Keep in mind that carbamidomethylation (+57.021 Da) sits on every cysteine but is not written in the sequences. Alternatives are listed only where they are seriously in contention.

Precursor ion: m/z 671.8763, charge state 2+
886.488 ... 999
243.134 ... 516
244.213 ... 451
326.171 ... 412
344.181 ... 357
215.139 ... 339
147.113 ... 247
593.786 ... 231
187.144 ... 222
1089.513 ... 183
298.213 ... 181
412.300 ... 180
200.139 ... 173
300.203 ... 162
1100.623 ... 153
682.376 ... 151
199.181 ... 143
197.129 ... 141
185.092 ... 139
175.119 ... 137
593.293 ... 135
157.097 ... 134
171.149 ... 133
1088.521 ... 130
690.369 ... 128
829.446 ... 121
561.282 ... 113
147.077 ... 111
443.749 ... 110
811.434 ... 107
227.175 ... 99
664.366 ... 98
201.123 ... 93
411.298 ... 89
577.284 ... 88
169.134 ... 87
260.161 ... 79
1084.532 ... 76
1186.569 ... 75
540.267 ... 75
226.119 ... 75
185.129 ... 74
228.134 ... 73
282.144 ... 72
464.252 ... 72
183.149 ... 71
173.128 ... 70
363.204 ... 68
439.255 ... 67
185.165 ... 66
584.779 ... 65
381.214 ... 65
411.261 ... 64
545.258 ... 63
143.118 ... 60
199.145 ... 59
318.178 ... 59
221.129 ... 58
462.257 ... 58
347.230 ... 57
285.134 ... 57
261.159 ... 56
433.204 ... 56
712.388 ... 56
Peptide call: IETIPVIDDSLK [0.99]
Modified residues: none; Elemental formula: C60H103N13O21; Bond coverage: 8 of 11; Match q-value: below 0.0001; Precursor neutral mass: 1341.738 Da
Ions assigned: 147.113 y(1)+; 347.230 y(3)+; 462.257 y(4)+; 577.284 y(5)+; 690.369 y(6)+; 886.488 y(8)+; 443.749 y(8)++; 1100.623 y(10)+; 243.134 b(2)+; 344.181 b(3)+; 326.171 b(3)-H2O+; 439.255 b(4)-H2O+; 215.139 a(2)+; 411.261 TIPV internal; 540.267 PVIDD internal

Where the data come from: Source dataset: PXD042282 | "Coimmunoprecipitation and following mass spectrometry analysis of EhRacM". Sample organism: Entamoeba histolytica HM-1:IMSS. Sample conditions: strain: HM-1:IMSS; material: trophozoites; genotype: HA-EhRacM overexpression; treatment: DSP crosslinking; medium: BIS medium; extract: anti-HA co-immunoprecipitation eluate. The peptides come from proteins digested with trypsin. Run on Orbitrap Fusion Lumos.